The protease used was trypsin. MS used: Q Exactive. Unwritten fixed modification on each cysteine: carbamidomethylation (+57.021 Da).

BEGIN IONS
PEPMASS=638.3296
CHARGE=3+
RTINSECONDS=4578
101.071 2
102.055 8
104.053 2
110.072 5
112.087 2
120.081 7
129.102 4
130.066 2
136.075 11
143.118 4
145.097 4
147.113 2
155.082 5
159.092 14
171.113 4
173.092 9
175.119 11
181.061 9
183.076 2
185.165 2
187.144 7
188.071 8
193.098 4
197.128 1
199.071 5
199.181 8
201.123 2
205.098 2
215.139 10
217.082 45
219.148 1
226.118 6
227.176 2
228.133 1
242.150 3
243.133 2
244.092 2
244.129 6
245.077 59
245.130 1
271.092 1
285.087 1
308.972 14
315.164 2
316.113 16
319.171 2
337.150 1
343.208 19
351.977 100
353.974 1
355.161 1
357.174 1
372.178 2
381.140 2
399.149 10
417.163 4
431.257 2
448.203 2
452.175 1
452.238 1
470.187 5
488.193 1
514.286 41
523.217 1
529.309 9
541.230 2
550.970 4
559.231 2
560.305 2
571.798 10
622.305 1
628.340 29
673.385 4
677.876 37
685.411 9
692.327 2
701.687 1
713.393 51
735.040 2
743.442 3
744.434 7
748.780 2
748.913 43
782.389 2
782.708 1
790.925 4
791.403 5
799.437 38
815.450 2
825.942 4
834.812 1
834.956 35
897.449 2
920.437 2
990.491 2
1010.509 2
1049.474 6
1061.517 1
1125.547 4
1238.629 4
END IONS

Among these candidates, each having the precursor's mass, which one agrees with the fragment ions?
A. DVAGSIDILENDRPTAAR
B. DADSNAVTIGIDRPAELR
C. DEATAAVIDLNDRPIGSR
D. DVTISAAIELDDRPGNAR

Candidate C: DEATAAVIDLNDRPIGSR.

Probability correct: 99%
Fragment assignments:
102.055 → E immonium
112.087 → R-NH3 immonium
143.118 → internal AV-CO
145.097 → internal AT-CO
155.082 → internal AT-H2O
171.113 → internal AV
173.092 → internal AT
175.119 → y1
217.082 → a2
226.118 → internal ATA-H2O
228.133 → internal LN
242.150 → internal AAV
244.129 → internal ATA
245.077 → b2
315.164 → internal ATAA
316.113 → b3
319.171 → y3
343.208 → y6++
399.149 → b4-H2O
417.163 → b4
470.187 → b5-H2O
488.193 → b5
514.286 → y9++
529.309 → y5
541.230 → b6-H2O
559.231 → b6
571.798 → y10++
628.340 → y11++
677.876 → y12++
685.411 → y6
713.393 → y13++
748.913 → y14++
790.925 → y15-NH3++
799.437 → y15++
825.942 → y16-H2O++
834.956 → y16++
897.449 → y8-NH3